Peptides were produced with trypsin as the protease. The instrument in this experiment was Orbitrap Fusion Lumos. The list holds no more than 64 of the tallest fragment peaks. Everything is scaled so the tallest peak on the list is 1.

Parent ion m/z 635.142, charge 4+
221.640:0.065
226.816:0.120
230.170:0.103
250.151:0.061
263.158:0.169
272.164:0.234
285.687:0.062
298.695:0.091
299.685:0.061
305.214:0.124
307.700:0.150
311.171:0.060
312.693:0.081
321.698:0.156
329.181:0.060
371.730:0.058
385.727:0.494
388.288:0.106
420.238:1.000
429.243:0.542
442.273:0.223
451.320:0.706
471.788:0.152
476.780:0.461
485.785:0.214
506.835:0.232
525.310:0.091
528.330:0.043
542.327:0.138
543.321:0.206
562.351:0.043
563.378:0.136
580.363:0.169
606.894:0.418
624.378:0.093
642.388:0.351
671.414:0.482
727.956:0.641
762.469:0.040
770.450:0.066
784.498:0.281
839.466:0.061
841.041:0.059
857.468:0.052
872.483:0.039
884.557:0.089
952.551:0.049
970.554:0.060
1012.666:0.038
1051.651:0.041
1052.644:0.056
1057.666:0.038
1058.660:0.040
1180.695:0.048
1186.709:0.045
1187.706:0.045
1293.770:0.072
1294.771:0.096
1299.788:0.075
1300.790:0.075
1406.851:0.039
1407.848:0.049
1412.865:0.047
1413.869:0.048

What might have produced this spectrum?
  [+304.2071]-HTVQSLIIESLK[+304.2071]EK[+304.2071] (prob. 99%)

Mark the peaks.
- 221.640: b1²⁺
- 263.158: b2-H2O²⁺
- 272.164: b2²⁺
- 305.214: cleaved tag
- 311.171: TVQ-H2O internal
- 312.693: b3-H2O²⁺
- 321.698: b3²⁺
- 329.181: TVQ internal
- 385.727: b4²⁺
- 420.238: b5-H2O²⁺
- 429.243: b5²⁺
- 442.273: b1
- 451.320: y1
- 476.780: b6-H2O²⁺
- 485.785: b6²⁺
- 506.835: y3²⁺
- 525.310: b2-H2O
- 542.327: b7²⁺
- 543.321: b2
- 562.351: y2-H2O
- 563.378: y4²⁺
- 580.363: y2
- 606.894: y5²⁺
- 624.378: b3-H2O
- 642.388: b3
- 671.414: y6²⁺
- 727.956: y7²⁺
- 762.469: ESLK[+304.2071] internal
- 770.450: b4
- 784.498: y8²⁺
- 839.466: b5-H2O
- 841.041: y9²⁺
- 884.557: y10²⁺
- 952.551: b6-H2O
- 1012.666: y3

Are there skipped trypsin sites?
1, located after K12.

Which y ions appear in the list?
y1, y2, y3, y4, y5, y6, y7, y8, y9 and y10.

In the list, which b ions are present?
b1, b2, b3, b4, b5, b6 and b7.